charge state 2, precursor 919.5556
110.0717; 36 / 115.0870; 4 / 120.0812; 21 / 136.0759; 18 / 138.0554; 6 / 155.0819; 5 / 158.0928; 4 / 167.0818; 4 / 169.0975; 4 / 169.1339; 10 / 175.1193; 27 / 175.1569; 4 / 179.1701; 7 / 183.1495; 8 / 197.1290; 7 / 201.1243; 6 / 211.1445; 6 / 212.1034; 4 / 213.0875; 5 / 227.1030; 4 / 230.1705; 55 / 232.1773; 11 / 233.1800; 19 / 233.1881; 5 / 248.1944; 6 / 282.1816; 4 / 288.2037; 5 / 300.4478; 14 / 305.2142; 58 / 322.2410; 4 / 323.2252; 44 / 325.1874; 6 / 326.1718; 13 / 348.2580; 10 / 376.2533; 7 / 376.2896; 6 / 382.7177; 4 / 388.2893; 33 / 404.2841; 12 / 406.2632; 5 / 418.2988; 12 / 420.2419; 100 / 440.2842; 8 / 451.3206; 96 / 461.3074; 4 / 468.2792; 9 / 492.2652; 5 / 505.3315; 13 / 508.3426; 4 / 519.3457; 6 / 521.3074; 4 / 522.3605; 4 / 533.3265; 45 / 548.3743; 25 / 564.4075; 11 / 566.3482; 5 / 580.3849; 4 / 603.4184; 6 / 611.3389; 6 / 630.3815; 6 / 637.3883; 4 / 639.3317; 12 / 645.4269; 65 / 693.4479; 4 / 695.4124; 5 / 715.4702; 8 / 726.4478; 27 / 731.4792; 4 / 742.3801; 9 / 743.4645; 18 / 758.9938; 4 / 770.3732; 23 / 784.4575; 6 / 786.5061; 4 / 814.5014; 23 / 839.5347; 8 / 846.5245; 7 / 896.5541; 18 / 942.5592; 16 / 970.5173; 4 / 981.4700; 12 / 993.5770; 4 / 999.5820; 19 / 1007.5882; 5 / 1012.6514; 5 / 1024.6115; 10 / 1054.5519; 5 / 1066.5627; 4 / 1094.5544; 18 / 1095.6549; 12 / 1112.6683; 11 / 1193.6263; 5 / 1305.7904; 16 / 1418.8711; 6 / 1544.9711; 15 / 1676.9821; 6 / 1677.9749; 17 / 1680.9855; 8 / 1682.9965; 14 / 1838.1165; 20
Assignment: [+304.2071]-DLPLAQGIK[+304.2071]FQ 99%
Chemical formula: C73[13C]14H142N16[15N]4O22
Calculated mass: 1837.0959 Da
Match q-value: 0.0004
From protein: Alpha-aminoadipic semialdehyde dehydrogenase (ALDH7A1, P49419)
Precursor neutral mass: 1837.097 Da
Order taken from the database: none
Fragment annotation:
- imm F, 120.0812
- int(PLA), 282.1816
- whole tag, 305.2142
- b1, 420.2419
- a2, 505.3315
- b2, 533.3265
- int(GIK[+304.2071]), 603.4184
- b3, 630.3815
- a4, 715.4702
- y3, 726.4478
- int(QGIK[+304.2071]), 731.4792
- b4, 743.4645
- a5, 786.5061
- b5, 814.5014
- y4, 839.5347
- b10(2+), 846.5245
- y5, 896.5541
- b6, 942.5592
- b7, 999.5820
- y6-NH3, 1007.5882
- y6, 1024.6115
- y7, 1095.6549
- b8, 1112.6683
- y9, 1305.7904
- y10, 1418.8711
- b9, 1544.9711
- p, 1838.1165

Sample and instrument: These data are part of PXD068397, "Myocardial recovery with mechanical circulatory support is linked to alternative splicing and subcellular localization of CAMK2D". Sample source (organism): Homo sapiens. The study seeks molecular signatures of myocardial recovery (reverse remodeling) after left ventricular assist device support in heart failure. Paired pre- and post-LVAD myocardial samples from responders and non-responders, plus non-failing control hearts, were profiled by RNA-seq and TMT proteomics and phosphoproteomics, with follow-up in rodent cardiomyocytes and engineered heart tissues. Digestion protease: trypsin. Mass spectrometer: Q Exactive HF-X. Charge deconvolution was applied to those fragments whose charge was readable.